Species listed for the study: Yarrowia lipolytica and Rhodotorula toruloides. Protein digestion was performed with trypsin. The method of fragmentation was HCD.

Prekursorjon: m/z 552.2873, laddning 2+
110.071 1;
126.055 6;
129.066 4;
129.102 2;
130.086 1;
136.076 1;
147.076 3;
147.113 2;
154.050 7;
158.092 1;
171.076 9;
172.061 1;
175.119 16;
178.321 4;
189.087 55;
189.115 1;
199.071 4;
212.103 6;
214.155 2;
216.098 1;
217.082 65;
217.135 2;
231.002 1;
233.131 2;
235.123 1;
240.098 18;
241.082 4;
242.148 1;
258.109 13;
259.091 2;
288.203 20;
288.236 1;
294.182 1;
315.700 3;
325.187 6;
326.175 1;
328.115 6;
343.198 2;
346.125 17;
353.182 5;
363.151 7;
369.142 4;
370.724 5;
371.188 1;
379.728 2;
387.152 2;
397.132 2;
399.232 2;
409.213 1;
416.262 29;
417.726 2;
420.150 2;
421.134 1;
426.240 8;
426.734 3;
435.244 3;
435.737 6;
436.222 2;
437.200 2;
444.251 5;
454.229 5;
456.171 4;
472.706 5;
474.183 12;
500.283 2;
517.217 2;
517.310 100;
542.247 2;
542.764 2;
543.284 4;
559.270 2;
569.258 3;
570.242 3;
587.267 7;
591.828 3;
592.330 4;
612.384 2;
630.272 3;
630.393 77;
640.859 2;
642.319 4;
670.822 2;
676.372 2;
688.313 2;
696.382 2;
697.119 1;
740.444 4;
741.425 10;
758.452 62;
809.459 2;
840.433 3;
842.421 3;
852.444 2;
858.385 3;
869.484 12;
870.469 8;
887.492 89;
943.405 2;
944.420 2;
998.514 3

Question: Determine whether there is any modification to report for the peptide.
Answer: No.

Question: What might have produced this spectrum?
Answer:
* SEEQLTQLR 0.99

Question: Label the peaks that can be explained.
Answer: 175.119 y1 +R | 288.203 y2 +L | 416.262 y3 +Q | 517.310 y4 +T | 630.393 y5 +L | 315.700 y5++ | 758.452 y6 +Q | 379.728 y6++ | 887.492 y7 +E | 444.251 y7++ | 217.082 b2 +SE | 346.125 b3 +E | 474.183 b4 +Q | 587.267 b5 +L | 688.313 b6 +T | 158.092 y1-NH3 | 399.232 y3-NH3 | 500.283 y4-NH3 | 612.384 y5-H2O | 740.444 y6-H2O | 741.425 y6-NH3 | 370.724 y6-H2O++ | 869.484 y7-H2O | 870.469 y7-NH3 | 435.244 y7-H2O++ | 435.737 y7-NH3++ | 199.071 b2-H2O | 328.115 b3-H2O | 456.171 b4-H2O | 569.258 b5-H2O | 570.242 b5-NH3 | 189.087 a2 | 559.270 a5 | 543.284 precursor-H2O++ | 214.155 internal-QL-CO | 240.098 internal-EQ-H2O | 241.082 internal-EE-H2O | 242.148 internal-QL | 258.109 internal-EQ | 259.091 internal-EE | 325.187 internal-QLT-H2O | 343.198 internal-QLT | 369.142 internal-EEQ-H2O | 387.152 internal-EEQ

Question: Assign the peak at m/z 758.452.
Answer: The annotation at m/z 758.452 is y6, which stands for the last 6 residues (QLTQLR), charge 1+.

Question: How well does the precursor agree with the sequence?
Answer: Error -1.6 ppm vs. calculated m/z 552.2882.